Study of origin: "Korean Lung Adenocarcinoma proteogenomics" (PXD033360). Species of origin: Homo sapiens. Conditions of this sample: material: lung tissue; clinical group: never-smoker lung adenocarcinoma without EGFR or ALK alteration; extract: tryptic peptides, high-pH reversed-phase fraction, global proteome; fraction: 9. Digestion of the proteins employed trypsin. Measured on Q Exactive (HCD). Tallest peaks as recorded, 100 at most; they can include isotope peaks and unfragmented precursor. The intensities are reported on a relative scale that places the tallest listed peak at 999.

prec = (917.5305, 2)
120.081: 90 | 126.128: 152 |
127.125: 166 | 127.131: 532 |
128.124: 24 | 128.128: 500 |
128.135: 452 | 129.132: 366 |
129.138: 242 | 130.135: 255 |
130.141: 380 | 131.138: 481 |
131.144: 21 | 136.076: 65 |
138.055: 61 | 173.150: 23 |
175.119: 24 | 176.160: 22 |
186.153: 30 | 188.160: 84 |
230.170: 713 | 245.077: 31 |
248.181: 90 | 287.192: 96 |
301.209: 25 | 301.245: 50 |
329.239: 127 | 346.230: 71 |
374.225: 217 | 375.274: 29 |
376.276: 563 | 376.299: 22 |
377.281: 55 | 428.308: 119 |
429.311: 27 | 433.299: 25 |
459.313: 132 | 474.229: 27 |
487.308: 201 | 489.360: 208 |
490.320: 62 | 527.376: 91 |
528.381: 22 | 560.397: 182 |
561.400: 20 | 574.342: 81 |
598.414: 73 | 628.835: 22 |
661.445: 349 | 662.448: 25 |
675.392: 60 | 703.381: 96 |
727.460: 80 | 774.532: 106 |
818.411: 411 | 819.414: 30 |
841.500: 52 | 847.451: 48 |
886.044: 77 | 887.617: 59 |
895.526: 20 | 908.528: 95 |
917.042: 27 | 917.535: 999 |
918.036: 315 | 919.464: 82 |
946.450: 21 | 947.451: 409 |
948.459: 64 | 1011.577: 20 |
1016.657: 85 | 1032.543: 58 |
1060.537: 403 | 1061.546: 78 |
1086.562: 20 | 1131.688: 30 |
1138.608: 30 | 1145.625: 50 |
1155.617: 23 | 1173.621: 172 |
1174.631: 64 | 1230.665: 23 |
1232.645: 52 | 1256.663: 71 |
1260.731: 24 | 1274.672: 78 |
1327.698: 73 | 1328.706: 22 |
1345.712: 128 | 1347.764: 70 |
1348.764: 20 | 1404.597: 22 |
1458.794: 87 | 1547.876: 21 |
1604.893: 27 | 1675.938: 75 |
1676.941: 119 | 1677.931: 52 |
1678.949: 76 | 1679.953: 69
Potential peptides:
- (tmt)-GSISEDELITAIK(tmt), 0.99
Modifications: a TMT 6/10/11-plex tag on the N-terminus and a TMT 6/10/11-plex tag on K13
Calculated mass: 1833.0501 Da
Backbone bonds with an ion: 12 of 12
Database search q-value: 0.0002
Taxon: Homo sapiens
Ion assignments: reporter 126.128; reporter 127.125; reporter 127.131; reporter 128.124; reporter 128.128; reporter 128.135; reporter 129.132; reporter 129.138; reporter 130.135; reporter 130.141; reporter 131.138; reporter 131.144; intact tag 230.170; int ED 245.077; b1 287.192; a2 346.230; b2 374.225; y1 376.276; y1 isotope 377.281; a3 459.313; b3 487.308; y2 489.360; y3 560.397; y3 isotope 561.400; b4 574.342; y4 661.445; y4 isotope 662.448; a5 675.392; b5 703.381; y5 774.532; b6 818.411; b6 isotope 819.414; y6 887.617; parent-18(2+) 908.528; parent(2+) 917.535; parent(2+) isotope 918.036; a7 919.464; b7 947.451; b7 isotope 948.459; y7 1016.657; a8 1032.543; b8 1060.537; b8 isotope 1061.546; y8 1131.688; a9 1145.625; b9-18 1155.617; b9 1173.621; b9 isotope 1174.631; b10-18 1256.663; y9 1260.731; b10 1274.672; b11-18 1327.698; b11-18 isotope 1328.706; b11 1345.712; y10 1347.764; y10 isotope 1348.764; b12 1458.794; y12 1547.876